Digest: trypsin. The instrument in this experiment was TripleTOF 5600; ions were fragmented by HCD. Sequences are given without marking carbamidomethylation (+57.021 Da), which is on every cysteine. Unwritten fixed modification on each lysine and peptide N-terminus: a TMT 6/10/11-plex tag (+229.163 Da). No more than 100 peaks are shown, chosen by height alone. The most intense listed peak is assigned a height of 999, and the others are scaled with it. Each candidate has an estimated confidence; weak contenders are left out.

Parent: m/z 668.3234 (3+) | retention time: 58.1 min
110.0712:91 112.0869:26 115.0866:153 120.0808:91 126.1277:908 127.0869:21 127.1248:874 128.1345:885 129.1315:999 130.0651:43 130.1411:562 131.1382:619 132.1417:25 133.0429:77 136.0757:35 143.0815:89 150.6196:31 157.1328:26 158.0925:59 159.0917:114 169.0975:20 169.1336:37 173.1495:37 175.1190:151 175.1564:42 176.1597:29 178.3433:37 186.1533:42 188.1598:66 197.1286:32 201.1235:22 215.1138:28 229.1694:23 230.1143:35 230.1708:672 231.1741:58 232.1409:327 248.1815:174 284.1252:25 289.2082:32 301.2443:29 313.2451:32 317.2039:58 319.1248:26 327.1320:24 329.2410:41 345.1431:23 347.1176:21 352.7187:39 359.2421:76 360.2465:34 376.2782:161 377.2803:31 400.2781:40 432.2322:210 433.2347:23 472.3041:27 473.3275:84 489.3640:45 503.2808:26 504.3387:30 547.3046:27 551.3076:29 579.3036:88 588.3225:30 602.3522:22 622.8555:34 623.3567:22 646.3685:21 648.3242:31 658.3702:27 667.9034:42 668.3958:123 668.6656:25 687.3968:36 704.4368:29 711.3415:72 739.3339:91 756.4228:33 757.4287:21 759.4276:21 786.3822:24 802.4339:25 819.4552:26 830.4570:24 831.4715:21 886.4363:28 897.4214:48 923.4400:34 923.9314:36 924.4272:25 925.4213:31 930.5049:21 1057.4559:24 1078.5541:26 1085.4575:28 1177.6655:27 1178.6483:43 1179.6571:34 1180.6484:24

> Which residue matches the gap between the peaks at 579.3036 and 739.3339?
Delta = 160.0303; match: cysteine (C) with carbamidomethylation (residue mass 160.0306).

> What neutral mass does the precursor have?
2001.948 Da, where the mass equals 3 times (m/z − 1.00728).

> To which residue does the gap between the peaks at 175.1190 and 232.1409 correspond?
A residue mass of 57.0215, that of glycine (G), matches the observed gap of 57.0219.

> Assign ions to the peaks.
112.0869 -> immonium R-NH3 | 120.0808 -> immonium F | 126.1277 -> reporter ion | 127.1248 -> reporter ion | 128.1345 -> reporter ion | 129.1315 -> reporter ion | 130.1411 -> reporter ion | 131.1382 -> reporter ion | 132.1417 -> reporter ion iso1 | 133.0429 -> immonium C(cam) | 158.0925 -> y1-NH3 | 159.0917 -> immonium W | 175.1190 -> y1 | 215.1138 -> y2-NH3 | 230.1708 -> tag ion | 231.1741 -> tag ion iso1 | 232.1409 -> y2 | 289.2082 -> a1 | 317.2039 -> b1 | 352.7187 -> y4(2+) | 432.2322 -> b2 | 433.2347 -> b2 iso1 | 551.3076 -> a3 | 579.3036 -> b3 | 588.3225 -> int(DKD) | 687.3968 -> y4-NH3 | 704.4368 -> y4 | 711.3415 -> a4 | 739.3339 -> b4 | 786.3822 -> y10(2+) | 802.4339 -> y5-NH3 | 819.4552 -> y5 | 886.4363 -> b10(2+) | 897.4214 -> a5 | 925.4213 -> b5 | 1057.4559 -> a6 | 1078.5541 -> y7 | 1085.4575 -> b6

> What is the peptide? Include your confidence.
SDFCWCVDKDGR
Match confidence: almost certain

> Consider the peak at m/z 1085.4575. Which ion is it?
Assignment for m/z 1085.4575: b6, i.e. the first 6 residues (SDFCWC), charge 1+.

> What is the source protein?
Nidogen-2 (NID2, Q14112), residues 1058 to 1069.